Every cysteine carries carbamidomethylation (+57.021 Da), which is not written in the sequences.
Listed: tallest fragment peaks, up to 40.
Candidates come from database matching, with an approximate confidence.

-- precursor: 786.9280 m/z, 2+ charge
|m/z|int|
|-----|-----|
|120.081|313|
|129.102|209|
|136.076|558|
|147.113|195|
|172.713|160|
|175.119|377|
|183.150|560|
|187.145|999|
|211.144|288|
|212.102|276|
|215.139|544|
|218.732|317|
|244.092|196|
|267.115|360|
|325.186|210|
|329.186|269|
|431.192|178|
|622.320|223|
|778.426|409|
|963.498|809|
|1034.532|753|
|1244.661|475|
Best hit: TINPLAGQGVNLGYR (near certain)
PTMs: none
Calculated monoisotopic mass: 1571.8420 Da
Matched intensity: 78%
Backbone bonds with an ion: 7 of 14
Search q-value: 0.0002
Source protein: 2-octaprenyl-3-methyl-6-methoxy-1,4-benzoquinol hydroxylase (ubiF, B4EV29)
Protein positions: 294-308
Protein's organism: Proteus mirabilis
Neutral mass: 1571.841 Da
Residues whose order the peaks leave open: T1-I2, P4-L5, G7-Q8, G9-V10, N11-Y14
Annotation: 187.145 (a2), 963.498 (y9), 1034.532 (y10), 183.150 (int. PL-CO), 136.076 (immonium Y), 215.139 (b2), 1244.661 (y12), 778.426 (y7), 175.119 (y1), 211.144 (int. PL), 212.102 (int. NP), 329.186 (b3), 622.320 (y5), 325.186 (int. INP)

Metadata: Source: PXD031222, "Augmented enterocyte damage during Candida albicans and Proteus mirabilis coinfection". Species listed for the study: Candida albicans and Proteus mirabilis HI4320. Recorded for this sample: strain: HI4320; medium: KBM cell culture medium; treatment: none (unconditioned medium); time: 5 h. Digested with trypsin. Measured on Q Exactive HF.